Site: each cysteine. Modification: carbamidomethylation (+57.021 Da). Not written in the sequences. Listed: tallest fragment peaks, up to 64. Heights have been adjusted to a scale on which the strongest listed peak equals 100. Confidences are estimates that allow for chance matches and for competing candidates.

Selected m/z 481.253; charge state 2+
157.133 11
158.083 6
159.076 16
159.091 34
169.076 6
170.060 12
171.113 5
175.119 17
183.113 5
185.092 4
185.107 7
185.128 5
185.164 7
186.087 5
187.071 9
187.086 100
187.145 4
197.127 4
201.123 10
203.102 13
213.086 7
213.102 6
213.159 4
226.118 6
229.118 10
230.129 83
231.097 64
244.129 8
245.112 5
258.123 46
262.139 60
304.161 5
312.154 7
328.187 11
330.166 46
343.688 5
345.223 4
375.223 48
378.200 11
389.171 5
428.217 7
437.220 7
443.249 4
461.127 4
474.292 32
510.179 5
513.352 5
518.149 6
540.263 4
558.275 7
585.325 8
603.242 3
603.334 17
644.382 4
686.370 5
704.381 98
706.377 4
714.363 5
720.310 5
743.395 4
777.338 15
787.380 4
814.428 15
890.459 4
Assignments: 159.091 imm W; 185.164 internal VL-CO; 201.123 internal EV-CO; 203.102 internal TE-CO; 213.086 internal TE-H2O; 213.159 internal VL; 229.118 internal EV; 230.129 a2; 231.097 internal TE; 244.129 y2-H2O; 245.112 y2-NH3; 258.123 b2; 262.139 y2; 312.154 internal TEV-H2O; 328.187 internal VLD; 330.166 internal TEV; 343.688 y6-H2O²⁺; 375.223 y3; 437.220 y7-NH3²⁺; 443.249 internal TEVL; 474.292 y4; 585.325 y5-H2O; 603.334 y5; 686.370 y6-H2O; 704.381 y6; 890.459 y7
Candidate peptides:
* AWTEVLDK: 99%
Chemical formula: C44H68N10O14
Calculated monoisotopic mass: 960.4916 Da
Cleavages seen: 6 of 7
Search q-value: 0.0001
Neutral mass: 960.491 Da
Residues whose order the peaks leave open: D7-K8

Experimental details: Species in the dataset: Alteromonas macleodii and Ruegeria pomeroyi DSS-3. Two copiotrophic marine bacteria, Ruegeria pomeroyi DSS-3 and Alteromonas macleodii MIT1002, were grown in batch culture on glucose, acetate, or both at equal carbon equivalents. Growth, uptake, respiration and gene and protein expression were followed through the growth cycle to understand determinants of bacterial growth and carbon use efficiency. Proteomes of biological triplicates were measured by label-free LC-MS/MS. Recorded for this sample: strain: DSS-3; material: cells; medium: acetate. Digestion protease: trypsin. What were the spectra measured on? Orbitrap Fusion.